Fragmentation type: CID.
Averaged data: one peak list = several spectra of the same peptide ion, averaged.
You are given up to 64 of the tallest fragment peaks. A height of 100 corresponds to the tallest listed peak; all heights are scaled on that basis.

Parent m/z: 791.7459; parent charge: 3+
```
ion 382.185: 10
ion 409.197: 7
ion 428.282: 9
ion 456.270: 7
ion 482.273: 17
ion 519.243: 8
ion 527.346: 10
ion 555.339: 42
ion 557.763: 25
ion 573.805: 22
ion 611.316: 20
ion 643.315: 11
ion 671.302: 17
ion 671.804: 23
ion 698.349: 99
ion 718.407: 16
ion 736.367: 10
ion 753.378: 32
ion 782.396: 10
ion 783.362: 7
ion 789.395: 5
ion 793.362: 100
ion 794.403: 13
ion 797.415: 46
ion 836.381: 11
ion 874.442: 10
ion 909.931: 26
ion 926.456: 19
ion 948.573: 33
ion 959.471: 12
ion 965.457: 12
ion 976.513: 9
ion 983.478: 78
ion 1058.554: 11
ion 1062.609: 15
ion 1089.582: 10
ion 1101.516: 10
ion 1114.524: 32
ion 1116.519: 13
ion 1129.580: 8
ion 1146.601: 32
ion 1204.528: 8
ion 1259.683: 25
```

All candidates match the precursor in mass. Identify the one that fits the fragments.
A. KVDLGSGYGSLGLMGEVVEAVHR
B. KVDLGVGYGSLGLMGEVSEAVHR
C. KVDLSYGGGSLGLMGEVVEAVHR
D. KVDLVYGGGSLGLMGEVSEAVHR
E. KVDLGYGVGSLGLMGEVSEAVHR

The answer is D.

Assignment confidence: very strong
Fragment matches: 428.282 = a4+; 456.270 = b4+; 482.273 = y4+; 527.346 = a5+; 555.339 = b5+; 557.763 = y10++; 573.805 = b12++; 611.316 = y5+; 698.349 = y6+; 718.407 = b6+; 797.415 = y7+; 909.931 = y18++; 926.456 = y8+; 959.471 = y19++; 965.457 = y9-H2O+; 983.478 = y9+; 1089.582 = b11+; 1114.524 = y10+; 1129.580 = b12-NH3+; 1146.601 = b12+; 1259.683 = b13+